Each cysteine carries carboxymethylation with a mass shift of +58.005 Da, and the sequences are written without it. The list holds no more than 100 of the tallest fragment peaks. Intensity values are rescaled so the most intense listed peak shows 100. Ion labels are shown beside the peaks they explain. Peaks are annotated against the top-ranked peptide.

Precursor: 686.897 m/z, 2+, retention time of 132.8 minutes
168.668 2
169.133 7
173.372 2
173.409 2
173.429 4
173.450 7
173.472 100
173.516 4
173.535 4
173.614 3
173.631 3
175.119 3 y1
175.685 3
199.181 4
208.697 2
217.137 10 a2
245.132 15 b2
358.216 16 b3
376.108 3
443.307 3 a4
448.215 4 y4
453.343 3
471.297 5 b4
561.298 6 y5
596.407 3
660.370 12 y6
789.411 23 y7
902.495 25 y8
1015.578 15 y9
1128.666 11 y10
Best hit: LMLLLEVISGER, probability 99%
Elemental formula: C61H109N15O18S
Share of listed intensity explained: 48%
Backbone bonds with an ion: 8 of 11
Neutral mass: 1371.779 Da
Order taken from the database: L1-M2, S9-E11

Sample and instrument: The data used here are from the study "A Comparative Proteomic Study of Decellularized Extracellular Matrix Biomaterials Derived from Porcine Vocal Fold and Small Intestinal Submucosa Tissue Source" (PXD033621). Derived from Sus scrofa. Sample details: material: vocal fold; treatment: native (not decellularized). The proteins underwent trypsin digestion. Run on Orbitrap Fusion.